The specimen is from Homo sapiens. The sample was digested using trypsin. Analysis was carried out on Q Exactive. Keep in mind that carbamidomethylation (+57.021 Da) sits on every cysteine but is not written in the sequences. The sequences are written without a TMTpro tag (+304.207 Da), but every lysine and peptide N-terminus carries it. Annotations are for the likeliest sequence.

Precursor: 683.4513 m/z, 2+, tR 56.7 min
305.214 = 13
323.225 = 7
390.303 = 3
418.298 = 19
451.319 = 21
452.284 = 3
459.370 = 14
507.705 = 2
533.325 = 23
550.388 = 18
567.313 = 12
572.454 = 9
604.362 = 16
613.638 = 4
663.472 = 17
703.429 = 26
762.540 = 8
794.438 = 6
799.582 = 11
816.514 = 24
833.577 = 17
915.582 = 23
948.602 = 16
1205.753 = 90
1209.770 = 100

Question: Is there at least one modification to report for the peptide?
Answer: No, there is none to report.

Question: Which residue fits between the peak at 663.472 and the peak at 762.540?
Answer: The residue mass of valine (V) is 99.068, which matches the gap of 99.068.

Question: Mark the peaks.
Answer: 451.319 y(1)+ | 550.388 y(2)+ | 663.472 y(3)+ | 762.540 y(4)+ | 833.577 y(5)+ | 948.602 y(6)+ | 418.298 b(1)+ | 533.325 b(2)+ | 604.362 b(3)+ | 703.429 b(4)+ | 816.514 b(5)+ | 915.582 b(6)+ | 390.303 a(1)+ | 305.214 whole tag

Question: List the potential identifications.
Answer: IDAVIVK
Estimated confidence: 99%
Alternatives: -

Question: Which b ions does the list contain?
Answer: b1, b2, b3, b4, b5 and b6.

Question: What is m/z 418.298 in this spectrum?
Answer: mz=418.298; ion=b(1)+; description=the first residue (I), charge 1+

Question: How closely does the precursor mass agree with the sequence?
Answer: Error in ppm: -0.6 (calculated m/z 683.4517).